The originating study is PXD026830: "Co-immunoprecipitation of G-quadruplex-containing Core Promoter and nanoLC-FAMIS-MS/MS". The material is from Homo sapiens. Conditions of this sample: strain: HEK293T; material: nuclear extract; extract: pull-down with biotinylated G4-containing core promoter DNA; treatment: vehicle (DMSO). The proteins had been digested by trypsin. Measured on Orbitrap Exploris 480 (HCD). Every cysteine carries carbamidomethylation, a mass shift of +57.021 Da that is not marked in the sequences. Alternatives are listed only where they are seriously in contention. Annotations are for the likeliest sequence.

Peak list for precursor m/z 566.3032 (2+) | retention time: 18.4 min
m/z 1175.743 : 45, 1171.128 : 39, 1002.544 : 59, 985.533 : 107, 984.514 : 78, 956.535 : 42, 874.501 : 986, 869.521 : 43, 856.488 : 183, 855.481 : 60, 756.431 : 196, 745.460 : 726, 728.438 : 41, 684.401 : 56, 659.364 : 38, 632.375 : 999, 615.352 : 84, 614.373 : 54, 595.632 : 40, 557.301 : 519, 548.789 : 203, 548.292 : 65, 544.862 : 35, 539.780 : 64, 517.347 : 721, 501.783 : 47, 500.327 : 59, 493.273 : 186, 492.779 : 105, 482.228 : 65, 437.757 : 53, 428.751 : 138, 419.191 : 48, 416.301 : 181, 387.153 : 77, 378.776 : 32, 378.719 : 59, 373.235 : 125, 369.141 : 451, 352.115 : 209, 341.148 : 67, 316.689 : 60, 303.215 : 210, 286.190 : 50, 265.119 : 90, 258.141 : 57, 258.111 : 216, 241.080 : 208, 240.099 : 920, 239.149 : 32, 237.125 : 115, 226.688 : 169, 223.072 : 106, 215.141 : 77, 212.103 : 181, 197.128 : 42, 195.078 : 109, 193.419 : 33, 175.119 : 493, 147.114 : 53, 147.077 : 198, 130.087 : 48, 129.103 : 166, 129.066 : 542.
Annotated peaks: {"y1+ +R": 175.119, "y2+ +K": 303.215, "y3+ +L": 416.301, "y4+ +T": 517.347, "y5+ +D": 632.375, "y5++": 316.689, "y6+ +L": 745.460, "y6++": 373.235, "y7+ +E": 874.501, "y7++": 437.757, "y8++ +Q": 501.783, "b2+ +EQ": 258.111, "b3+ +E": 387.153, "y2-NH3+": 286.190, "y4-NH3+": 500.327, "y5-H2O+": 614.373, "y5-NH3+": 615.352, "y6-NH3+": 728.438, "y7-H2O+": 856.488, "y7-H2O++": 428.751, "y8-NH3+": 985.533, "y8-H2O++": 492.779, "y8-NH3++": 493.273, "b2-H2O+": 240.099, "b2-NH3+": 241.080, "b3-H2O+": 369.141, "b4-H2O+": 482.228, "prec-H2O++": 557.301, "int(TL-H2O)": 197.128, "int(TL)": 215.141}
Proposed sequence: EQELDTLKR, 0.99
Formula: C47H82N14O18
Precursor error: -1.2 ppm
Intensity explained: 71%
Bonds covered: 8 of 8
Taxon: Homo sapiens
Residues whose order the peaks leave open: none